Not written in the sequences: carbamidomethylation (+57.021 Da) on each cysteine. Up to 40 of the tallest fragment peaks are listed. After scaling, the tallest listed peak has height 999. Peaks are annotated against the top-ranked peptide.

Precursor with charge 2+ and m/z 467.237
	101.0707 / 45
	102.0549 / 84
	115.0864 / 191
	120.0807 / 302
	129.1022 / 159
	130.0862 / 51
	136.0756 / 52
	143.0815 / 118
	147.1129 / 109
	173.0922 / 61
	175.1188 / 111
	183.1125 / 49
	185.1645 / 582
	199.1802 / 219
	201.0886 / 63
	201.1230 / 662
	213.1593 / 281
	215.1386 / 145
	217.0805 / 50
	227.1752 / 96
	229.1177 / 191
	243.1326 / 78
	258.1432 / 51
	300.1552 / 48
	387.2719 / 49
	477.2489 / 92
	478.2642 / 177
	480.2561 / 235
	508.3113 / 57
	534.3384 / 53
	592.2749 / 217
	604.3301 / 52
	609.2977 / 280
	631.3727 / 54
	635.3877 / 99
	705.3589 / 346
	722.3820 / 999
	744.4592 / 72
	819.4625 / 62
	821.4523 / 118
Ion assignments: y1 +K at 147.11, y4 +AMQ at 477.25, y5 +D at 592.27, y6 +L at 705.36, b2 +DL at 229.12, y1-H2O at 129.10, y1-NH3 at 130.09, y2-NH3 at 258.14, a2 at 201.12, int. LDA at 300.16, immonium Q at 101.07
Putative peptide: DLLDAMQK
Match confidence: secure
Next best: -
Chemical formula: C39H68N10O14S | Intensity explained: 29% | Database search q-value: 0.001 | Precursor neutral mass: 932.459 Da | Residues whose order the peaks leave open: D1-L2, A5-Q7
Looks chimeric with: LVLEFASR (2+, m/z 467.77): y1 at 175.12, b2 at 213.16, y4 at 480.26, y5 at 609.30, y6 at 722.38, y7 at 821.45

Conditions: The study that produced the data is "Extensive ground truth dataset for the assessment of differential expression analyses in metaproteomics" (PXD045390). The proteins were cleaved with trypsin. The measurements used Orbitrap Exploris 480 as the mass spectrometer and HCD for fragmentation.